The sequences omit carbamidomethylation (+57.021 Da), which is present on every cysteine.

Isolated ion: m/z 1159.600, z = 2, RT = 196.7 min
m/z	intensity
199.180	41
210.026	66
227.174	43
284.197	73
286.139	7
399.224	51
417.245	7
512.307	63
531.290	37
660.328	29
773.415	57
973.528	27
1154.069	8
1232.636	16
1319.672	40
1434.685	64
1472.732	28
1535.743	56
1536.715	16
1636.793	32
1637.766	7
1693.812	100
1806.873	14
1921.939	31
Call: IIGIDLGTTN(+0.98)SCVSILENGNVK (confidence 99%)
Modified residues: deamidation on N10
Chemical formula: C98H168N26O36S
Calculated mass: 2317.1835 Da
Matched intensity: 86%
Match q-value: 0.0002
Protein: Chaperone protein DnaK (dnaK, Q88DU2)
Protein positions: 4-25
Observed mass: 2317.185 Da
Peak annotations:
  417.245 y4
  531.290 y5
  660.328 y6
  773.415 y7
  973.528 y9
  1232.636 y11
  1319.672 y12
  1434.685 y13
  1535.743 y14
  1636.793 y15
  1693.812 y16
  1806.873 y17
  1921.939 y18
  227.174 b2
  284.197 b3
  512.307 b5
  199.180 a2
  286.139 internal-GID
  399.224 internal-IGID

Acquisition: organism=Pseudomonas putida KT2440. Recorded for this sample: strain: PaW85 (KT2440 isogenic); material: whole cells; genotype: truA deletion; medium: M9 glucose + casamino acids; time: mid-log phase. Protein digestion was performed with trypsin. For these measurements the instrument was LTQ Orbitrap XL.